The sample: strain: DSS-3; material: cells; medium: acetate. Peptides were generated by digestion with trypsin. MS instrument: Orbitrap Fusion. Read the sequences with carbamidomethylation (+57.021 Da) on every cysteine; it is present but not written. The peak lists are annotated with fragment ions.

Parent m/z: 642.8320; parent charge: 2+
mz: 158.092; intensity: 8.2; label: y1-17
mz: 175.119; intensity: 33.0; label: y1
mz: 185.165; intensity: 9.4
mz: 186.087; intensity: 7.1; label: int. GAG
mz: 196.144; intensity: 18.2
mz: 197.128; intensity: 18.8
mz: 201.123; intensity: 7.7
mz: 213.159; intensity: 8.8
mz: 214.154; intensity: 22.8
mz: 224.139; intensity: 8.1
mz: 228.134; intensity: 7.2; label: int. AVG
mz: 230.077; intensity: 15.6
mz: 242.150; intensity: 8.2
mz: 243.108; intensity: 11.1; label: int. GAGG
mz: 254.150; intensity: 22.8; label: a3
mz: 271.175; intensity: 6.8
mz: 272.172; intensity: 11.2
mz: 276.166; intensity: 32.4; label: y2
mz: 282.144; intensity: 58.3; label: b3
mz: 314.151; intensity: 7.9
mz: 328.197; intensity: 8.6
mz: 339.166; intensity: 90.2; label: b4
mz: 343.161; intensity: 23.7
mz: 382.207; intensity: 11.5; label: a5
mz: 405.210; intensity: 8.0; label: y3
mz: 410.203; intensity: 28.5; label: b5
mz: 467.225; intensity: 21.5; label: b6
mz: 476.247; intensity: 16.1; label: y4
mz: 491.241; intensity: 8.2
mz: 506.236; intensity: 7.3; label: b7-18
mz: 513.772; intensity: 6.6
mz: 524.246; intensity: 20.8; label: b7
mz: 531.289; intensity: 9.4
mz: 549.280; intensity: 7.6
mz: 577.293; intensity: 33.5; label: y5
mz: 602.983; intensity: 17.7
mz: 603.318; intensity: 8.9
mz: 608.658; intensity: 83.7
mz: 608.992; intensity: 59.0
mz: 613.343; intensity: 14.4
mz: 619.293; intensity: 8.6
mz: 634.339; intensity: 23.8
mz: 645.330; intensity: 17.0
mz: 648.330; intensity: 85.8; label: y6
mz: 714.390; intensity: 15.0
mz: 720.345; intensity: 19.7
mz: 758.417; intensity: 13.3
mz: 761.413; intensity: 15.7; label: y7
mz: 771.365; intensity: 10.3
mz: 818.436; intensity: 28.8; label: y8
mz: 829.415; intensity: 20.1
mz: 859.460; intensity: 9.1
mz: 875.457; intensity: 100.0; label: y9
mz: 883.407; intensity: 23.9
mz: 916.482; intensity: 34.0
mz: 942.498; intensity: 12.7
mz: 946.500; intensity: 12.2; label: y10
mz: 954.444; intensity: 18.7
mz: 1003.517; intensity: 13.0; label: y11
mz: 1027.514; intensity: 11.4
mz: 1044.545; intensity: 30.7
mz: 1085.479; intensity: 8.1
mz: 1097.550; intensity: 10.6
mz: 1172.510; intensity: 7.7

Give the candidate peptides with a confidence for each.
(pyro)-QAVGAGGIATAETR
Reliability: 99%
Further peaks fit a co-eluting peptide: QIQGTLNGLGER/2 at m/z 643.35, with 242.15 [b2]; 531.29 [y5]; 645.33 [y6]; 758.42 [y7]; 859.46 [y8]; 916.48 [y9]; 1044.55 [y10]